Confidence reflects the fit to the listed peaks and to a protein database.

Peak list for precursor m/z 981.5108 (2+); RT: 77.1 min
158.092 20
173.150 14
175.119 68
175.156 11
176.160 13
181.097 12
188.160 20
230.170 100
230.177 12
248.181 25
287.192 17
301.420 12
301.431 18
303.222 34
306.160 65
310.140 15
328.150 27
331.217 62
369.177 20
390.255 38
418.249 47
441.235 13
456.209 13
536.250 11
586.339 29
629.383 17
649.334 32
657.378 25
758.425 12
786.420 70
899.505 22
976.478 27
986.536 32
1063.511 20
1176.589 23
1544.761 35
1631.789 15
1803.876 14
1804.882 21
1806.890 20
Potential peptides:
1. [TMT6plex]-TSPAAELSPTELTEMR, probability 99%
Modified residues: a TMT 6/10/11-plex tag on the N-terminus
Intensity explained: 80%
Source protein: Large ribosomal subunit protein mL39 (Mrpl39, Q9JKF7)
Taxon: Mus musculus
Observed mass: 1961.007 Da
Peptide ends: one end was not made by the enzyme
Stretches of unproven order: P3-A4, P9-E11, T13-E14
Annotation: 158.092 [y1-NH3], 175.119 [y1], 230.170 [whole tag], 303.222 [a1], 306.160 [y2], 310.140 [internal PTE-H2O], 328.150 [internal PTE], 331.217 [b1], 369.177 [internal PAAE], 390.255 [a2], 418.249 [b2], 441.235 [internal PTEL], 536.250 [y4], 586.339 [b4], 629.383 [a5], 649.334 [y5], 657.378 [b5], 758.425 [a6], 786.420 [b6], 899.505 [b7], 976.478 [y8], 986.536 [b8], 1063.511 [y9], 1176.589 [y10], 1544.761 [y14], 1631.789 [y15]

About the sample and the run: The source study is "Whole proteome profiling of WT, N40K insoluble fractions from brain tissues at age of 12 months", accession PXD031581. Source organism: Mus musculus. Digested with trypsin. Precursors were fragmented using HCD; instrument: Q Exactive HF.